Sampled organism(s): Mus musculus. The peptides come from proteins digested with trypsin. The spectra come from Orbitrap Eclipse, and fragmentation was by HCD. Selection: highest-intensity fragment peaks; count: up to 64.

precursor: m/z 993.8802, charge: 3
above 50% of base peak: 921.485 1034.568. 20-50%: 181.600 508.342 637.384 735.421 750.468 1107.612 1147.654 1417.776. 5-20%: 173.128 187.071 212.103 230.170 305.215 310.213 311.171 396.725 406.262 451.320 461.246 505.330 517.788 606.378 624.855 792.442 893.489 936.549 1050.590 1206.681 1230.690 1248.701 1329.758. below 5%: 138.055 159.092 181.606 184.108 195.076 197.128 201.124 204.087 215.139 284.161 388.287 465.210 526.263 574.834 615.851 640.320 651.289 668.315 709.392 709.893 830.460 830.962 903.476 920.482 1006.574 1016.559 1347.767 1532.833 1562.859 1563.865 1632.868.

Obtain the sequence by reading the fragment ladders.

The precursor at m/z 993.8802, charge 3+, has a neutral mass of 2978.619 Da.

y series from the C-terminal end, starting value H2O + H+ (19.018):
y1 451.320: +432.302 = K(+304.21)
y2 508.342: +57.022 = G
y3 637.384: +129.042 = E
y4 750.468: +113.084 = L/I
y5 936.549: +186.081 = W
y 1050.590: +114.041 = maybe N, or G + G
y 1107.612: +57.022 = G
y 1206.681: +99.069 = V
y 1417.776: +211.095 = a gap that may be N + P (this step gives no order)
y 1632.868: +215.092 = a gap that may be N + T, or Q + S (this step gives no order)
From the last y ion to the intact peptide (MH+): 1346.76 = a gap (residues unknown)

b ions in order from the N-terminus, measured from a proton (1.007):
b1 406.262: +405.255 = T with the terminal +304.21
b2 505.330: +99.068 = V
b3 606.378: +101.048 = T
b4 735.421: +129.043 = E
b5 792.442: +57.021 = G
b6 921.485: +129.043 = E
b7 1034.568: +113.083 = L/I
b8 1147.654: +113.086 = L/I
b9 1248.701: +101.047 = T
b10 1347.767: +99.066 = V
b12 1562.859: +215.092 = a gap that may be N + T, or Q + S (this step gives no order)

Result: [+304.2071]-TVTEGELLTV(215.092 Da)(211.095 Da)VG(114.041 Da)WLEGK[+304.2071], incomplete where a mass is shown. Leu and Ile weigh the same, so both are written L.

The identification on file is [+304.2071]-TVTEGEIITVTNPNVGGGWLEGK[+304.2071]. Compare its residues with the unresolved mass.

The gap of 215.092 is TN, calculated 215.091.
The gap of 211.095 is PN, calculated 211.096.
The gap of 114.041 is GG, calculated 114.043.
Its calculated mass is 2978.621 Da, and the precursor gives 2978.619.

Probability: 99%
Peak assignments: 451.320 [y1 +K[+304.2071]], 508.342 [y2 +G], 637.384 [y3 +E], 750.468 [y4 +L], 936.549 [y5 +W], 1050.590 [y7 +GG], 1107.612 [y8 +G], 1206.681 [y9 +V], 1417.776 [y11 +PN], 709.392 [y11 2+], 1632.868 [y13 +TN], 406.262 [b1 +[+304.2071]-T], 505.330 [b2 +V], 606.378 [b3 +T], 735.421 [b4 +E], 792.442 [b5 +G], 921.485 [b6 +E], 1034.568 [b7 +I], 1147.654 [b8 +I], 1248.701 [b9 +T], 1347.767 [b10 +V], 1562.859 [b12 +TN], 903.476 [b6-H2O], 1016.559 [b7-H2O], 1230.690 [b9-H2O], 1329.758 [b10-H2O], 893.489 [a6], 1006.574 [a7], 173.128 [internal VT-CO], 184.108 [internal NP-CO], 187.071 [internal EG], 197.128 [internal IT-H2O], 201.124 [internal VT], 212.103 [internal NP], 215.139 [internal IT], 311.171 [internal PNV], 159.092 [immonium W], 305.215 [whole tag], 709.893 [y11 2+ iso1], 1563.865 [b12 iso1]